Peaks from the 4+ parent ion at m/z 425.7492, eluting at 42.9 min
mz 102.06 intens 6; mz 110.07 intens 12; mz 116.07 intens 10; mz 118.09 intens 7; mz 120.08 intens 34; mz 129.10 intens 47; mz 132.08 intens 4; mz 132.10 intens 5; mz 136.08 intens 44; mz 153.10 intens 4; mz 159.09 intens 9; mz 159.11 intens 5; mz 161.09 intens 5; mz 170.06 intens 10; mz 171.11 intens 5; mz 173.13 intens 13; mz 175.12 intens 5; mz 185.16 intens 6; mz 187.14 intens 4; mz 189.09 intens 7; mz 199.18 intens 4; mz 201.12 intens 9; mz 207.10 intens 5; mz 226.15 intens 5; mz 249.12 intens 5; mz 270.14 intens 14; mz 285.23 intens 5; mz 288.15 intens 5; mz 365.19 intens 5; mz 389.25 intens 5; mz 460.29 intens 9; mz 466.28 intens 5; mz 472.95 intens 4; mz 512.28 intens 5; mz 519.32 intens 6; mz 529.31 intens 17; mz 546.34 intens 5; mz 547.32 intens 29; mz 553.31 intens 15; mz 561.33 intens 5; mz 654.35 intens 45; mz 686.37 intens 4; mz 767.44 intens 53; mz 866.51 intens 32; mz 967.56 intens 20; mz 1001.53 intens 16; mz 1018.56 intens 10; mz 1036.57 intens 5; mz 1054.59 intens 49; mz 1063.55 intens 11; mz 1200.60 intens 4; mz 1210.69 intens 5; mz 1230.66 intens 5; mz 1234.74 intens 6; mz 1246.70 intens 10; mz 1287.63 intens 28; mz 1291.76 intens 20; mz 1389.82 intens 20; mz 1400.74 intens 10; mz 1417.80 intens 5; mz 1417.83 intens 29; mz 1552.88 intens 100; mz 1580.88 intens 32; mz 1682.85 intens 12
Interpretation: KFLASVSTVLTSKYR
Posterior probability: 99%
Modified residues: none
Formula: C78H130N20O22
Theoretical neutral mass: 1698.9669 Da
Error: +0.5 ppm
Explained intensity: 41%
Bond coverage: 11 of 14
Measured neutral mass: 1698.968 Da
Ions assigned:
ion	m/z
y1	175.12
y3	466.28
y4	553.31
y5	654.35
y6	767.44
y7	866.51
y8	967.56
y9	1054.59
b3	389.25
b4	460.29
b5	547.32
y9-H2O	1036.57
b5-H2O	529.31
VST-H2O internal	270.14
VST internal	288.15
F immonium	120.08
Y immonium	136.08

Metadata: The sample originates from Homo sapiens. Recorded for this sample: material: jejunum biopsy tissue; extract: peptides, guanidine HCl homogenate, acetonitrile precipitation, HLB solid phase extraction, reduced and alkylated. Enzyme: none (no digestion step). Acquisition instrument: Q Exactive.